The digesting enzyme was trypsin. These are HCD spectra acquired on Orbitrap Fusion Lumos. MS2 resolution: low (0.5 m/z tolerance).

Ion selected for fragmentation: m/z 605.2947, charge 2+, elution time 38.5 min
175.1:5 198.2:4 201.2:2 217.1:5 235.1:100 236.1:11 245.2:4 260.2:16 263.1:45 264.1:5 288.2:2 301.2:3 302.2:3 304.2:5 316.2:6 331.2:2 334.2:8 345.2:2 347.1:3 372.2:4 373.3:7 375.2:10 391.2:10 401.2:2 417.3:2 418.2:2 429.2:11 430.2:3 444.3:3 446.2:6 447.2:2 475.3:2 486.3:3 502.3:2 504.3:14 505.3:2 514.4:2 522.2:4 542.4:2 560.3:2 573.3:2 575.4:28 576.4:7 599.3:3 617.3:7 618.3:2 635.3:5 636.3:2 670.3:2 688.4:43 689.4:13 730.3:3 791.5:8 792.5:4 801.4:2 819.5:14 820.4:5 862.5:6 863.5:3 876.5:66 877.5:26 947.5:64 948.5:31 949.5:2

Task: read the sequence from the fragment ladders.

Precursor neutral mass is 1208.575 Da (m/z 605.2947, charge state 2+).

y ions in order from the C-terminus, measured from water plus a proton (19.018):
y2 260.2: +241.2 = a gap consistent with K/Q + L/I
y3 375.2: +115.0 = D
y4 504.3: +129.1 = E
y5 575.4: +71.1 = A
y6 688.4: +113.0 = L/I
y7 819.5: +131.1 = M
y8 876.5: +57.0 = G
y9 947.5: +71.0 = A
The whole peptide (MH+) lies 262.1 above the last y ion, matching a gap consistent with D + F, or D + M(+15.99), or M + M, or V + Y

Reading from the N-terminal end, the b series starts at a proton (1.007):
b2 263.1: +262.1 = a gap consistent with D + F, or D + M(+15.99), or M + M, or V + Y
b3 334.2: +71.1 = A
b4 391.2: +57.0 = G
b5 522.2: +131.0 = M
b6 635.3: +113.1 = L/I

What the steps support is [262.1 Da]AGMLAED[241.2 Da]; they leave the rest open. Leu and Ile weigh the same, so both are written L.

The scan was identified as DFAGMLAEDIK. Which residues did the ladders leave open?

The gap of 262.1 is DF, calculated 262.095.
The gap of 241.2 is IK, calculated 241.179.
The whole peptide comes to 1208.575 Da, against 1208.575 measured.

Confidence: firm, 99%
Peak labels:
235.1 a_2
245.2 b_2-H2O
260.2 y_2
263.1 b_2
288.2 y_5++
316.2 b_3-H2O
334.2 b_3
373.3 b_4-H2O
375.2 y_3
391.2 b_4
486.3 y_4-H2O
504.3 y_4
505.3 y_4 13C
522.2 b_5
575.4 y_5
576.4 y_5 13C
617.3 b_6-H2O
618.3 b_6-H2O 13C
635.3 b_6
636.3 b_6 13C
670.3 y_6-H2O
688.4 y_6
689.4 y_6 13C
801.4 y_7-H2O
819.5 y_7
820.4 y_7 13C
876.5 y_8
877.5 y_8 13C
947.5 y_9
948.5 y_9 13C